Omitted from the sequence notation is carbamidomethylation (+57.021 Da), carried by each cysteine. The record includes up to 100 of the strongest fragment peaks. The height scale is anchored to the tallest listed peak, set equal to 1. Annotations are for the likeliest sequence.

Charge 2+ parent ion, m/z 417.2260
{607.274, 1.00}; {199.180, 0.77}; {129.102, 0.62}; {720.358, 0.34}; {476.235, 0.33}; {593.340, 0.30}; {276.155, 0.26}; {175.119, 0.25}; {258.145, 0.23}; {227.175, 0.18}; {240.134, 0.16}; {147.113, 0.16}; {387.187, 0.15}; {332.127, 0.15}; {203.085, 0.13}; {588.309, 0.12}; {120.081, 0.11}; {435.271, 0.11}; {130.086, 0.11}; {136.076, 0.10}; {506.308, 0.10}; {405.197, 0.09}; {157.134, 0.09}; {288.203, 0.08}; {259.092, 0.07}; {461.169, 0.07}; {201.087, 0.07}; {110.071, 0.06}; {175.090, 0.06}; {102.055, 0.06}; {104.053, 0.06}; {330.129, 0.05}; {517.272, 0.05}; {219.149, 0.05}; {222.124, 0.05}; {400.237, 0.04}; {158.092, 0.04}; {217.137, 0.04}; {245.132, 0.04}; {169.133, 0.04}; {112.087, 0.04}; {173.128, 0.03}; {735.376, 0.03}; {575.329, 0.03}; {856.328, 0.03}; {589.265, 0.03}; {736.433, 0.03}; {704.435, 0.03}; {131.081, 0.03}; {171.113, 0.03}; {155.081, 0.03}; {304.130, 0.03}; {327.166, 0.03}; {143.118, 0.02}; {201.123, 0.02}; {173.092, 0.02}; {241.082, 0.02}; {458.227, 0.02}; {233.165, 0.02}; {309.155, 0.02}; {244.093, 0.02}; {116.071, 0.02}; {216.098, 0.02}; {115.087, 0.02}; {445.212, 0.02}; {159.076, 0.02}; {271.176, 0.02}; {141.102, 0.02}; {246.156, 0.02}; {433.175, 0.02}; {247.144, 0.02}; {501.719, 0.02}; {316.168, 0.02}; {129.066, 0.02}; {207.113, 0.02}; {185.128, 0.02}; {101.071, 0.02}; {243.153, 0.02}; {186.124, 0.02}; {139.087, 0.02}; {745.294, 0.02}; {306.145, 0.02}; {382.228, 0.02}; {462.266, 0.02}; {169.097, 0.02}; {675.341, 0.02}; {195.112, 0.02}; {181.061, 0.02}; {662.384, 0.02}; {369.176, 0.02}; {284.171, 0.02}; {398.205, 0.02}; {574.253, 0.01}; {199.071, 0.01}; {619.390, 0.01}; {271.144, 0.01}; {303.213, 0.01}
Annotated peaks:
y5+ 607.274
a2+ 199.180
y1-H2O+ 129.102
y6+ 720.358
y4+ 476.235
y2+ 276.155
y2-H2O+ 258.145
b2+ 227.175
y1+ 147.113
y3-H2O+ 387.187
MAE internal 332.127
MA internal 203.085
y1-NH3+ 130.086
y3+ 405.197
EE internal 259.092
MAEE internal 461.169
AE internal 201.087
MA-CO internal 175.090
imm(E) 102.055
imm(M) 104.053
AEE internal 330.129
IM-CO internal 217.137
IM internal 245.132
y5-H2O+ 589.265
AE-CO internal 173.092
EE-H2O internal 241.082
y4-H2O+ 458.227
IMAE internal 445.212
IMA internal 316.168
Ranked matches:
- LIMAEEK (confidence 60%)
- LLMAEEK (confidence 40%)
Observed mass: 832.437 Da

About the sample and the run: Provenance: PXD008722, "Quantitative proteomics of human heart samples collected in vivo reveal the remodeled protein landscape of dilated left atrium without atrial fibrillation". Material from Homo sapiens was analysed. The sample: material: right atrium biopsy; clinical group: mitral valve regurgitation; fraction: 10. For digestion, trypsin was used. Measured on Q Exactive (HCD).